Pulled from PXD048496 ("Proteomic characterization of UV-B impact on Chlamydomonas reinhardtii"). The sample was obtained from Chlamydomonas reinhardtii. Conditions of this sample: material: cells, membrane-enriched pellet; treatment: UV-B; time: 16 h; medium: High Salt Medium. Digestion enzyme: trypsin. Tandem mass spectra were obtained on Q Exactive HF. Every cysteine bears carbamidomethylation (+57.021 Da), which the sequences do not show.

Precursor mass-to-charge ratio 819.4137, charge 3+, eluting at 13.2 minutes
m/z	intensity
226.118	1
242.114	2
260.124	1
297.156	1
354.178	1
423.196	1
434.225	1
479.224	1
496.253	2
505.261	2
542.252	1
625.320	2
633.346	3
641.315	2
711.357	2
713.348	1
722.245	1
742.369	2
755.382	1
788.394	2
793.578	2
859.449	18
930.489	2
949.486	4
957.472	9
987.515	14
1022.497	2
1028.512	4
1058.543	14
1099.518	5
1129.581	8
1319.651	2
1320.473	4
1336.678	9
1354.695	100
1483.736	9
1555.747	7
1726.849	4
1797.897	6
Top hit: STAAGATVATAAEPQAAGAPEKATGEK (secure, 99%)
Modifications: none
Chemical formula: C102H170N30O40
Precursor mass error: +0.1 ppm
Explained intensity: 79%
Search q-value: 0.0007
Protein: tryptophan--tRNA ligase (CHLRE_05g238322v5, A0A2K3DSZ3)
Location: 40-66
Cleavage: one end was not made by the enzyme
Peak assignments:
- 434.225: y4
- 505.261: y5
- 859.449: y8
- 930.489: y9
- 987.515: y10
- 1058.543: y11
- 1129.581: y12
- 1354.695: y14
- 1483.736: y15
- 742.369: y15^2
- 1726.849: y18
- 1797.897: y19
- 260.124: b3
- 1336.678: y14-H2O
- 242.114: b3-H2O
- 542.252: b7-H2O
- 641.315: b8-H2O
- 226.118: internal PQ
- 297.156: internal PQA
- 496.253: internal PQAAGA